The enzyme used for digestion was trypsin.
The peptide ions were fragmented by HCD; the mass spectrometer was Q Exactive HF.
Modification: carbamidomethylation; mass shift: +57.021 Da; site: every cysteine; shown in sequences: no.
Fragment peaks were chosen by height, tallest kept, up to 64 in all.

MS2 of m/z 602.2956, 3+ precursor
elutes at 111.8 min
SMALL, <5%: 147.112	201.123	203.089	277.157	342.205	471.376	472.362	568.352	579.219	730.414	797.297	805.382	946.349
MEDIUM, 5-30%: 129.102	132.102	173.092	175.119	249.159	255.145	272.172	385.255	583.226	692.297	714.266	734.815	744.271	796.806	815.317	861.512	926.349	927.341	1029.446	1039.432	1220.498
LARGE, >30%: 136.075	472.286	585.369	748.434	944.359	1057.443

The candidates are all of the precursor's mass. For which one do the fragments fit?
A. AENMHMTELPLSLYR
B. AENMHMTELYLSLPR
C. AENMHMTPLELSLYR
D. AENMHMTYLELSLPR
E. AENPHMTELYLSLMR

(B)

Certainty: 99%
Ion assignments: 136.075 is immonium Y, 173.092 is a2, 175.119 is y1, 201.123 is LS internal, 255.145 is y2-NH3, 272.172 is y2, 385.255 is y3, 472.286 is y4, 568.352 is y5-NH3, 583.226 is b5, 585.369 is y5, 714.266 is b6, 730.414 is y6-H2O, 748.434 is y6, 797.297 is b7-H2O, 815.317 is b7, 861.512 is y7, 926.349 is b8-H2O, 927.341 is b8-NH3, 944.359 is b8, 1029.446 is a9, 1039.432 is b9-H2O, 1057.443 is b9, 1220.498 is b10